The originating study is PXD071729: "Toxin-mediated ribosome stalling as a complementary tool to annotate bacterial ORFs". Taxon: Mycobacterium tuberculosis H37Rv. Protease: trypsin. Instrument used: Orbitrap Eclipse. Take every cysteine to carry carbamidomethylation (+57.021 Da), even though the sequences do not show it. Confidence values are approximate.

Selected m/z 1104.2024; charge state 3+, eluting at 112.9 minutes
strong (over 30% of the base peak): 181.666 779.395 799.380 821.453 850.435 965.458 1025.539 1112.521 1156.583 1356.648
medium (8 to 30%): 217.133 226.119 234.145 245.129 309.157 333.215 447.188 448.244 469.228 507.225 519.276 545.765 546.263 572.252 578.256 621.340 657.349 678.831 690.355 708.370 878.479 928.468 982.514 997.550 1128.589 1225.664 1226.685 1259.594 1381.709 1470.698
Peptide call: LDGVVHSIGFMPQTGMGINPFFDAPYADVSK
Confidence in the match: very high
Modified residues: none | Elemental formula: C151H224N36O44S2 | Calculated mass: 3309.5839 Da | Precursor mass error: +0.5 ppm | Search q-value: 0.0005 | Protein match: Enoyl-[acyl-carrier-protein] reductase [NADH] (inhA, P9WGR1) | Stretches of unproven order: L1-H6, P12-Q13, T14-I18, P25-Y26, S30-K31
Assignments: {"PF-CO internal": 217.133, "PQ internal": 226.119, "y2": 234.145, "PF internal": 245.129, "y3": 333.215, "DAPY internal": 447.188, "y4": 448.244, "PFFD internal": 507.225, "y5": 519.276, "PQTGMG internal": 572.252, "b6": 621.340, "y12++": 678.831, "b7-H2O": 690.355, "b7": 708.370, "y7": 779.395, "b8": 821.453, "y8": 850.435, "b9": 878.479, "y9": 965.458, "a10": 997.550, "b10": 1025.539, "y10": 1112.521, "a11": 1128.589, "b11": 1156.583, "y11": 1259.594, "y12": 1356.648, "b13": 1381.709, "y13": 1470.698}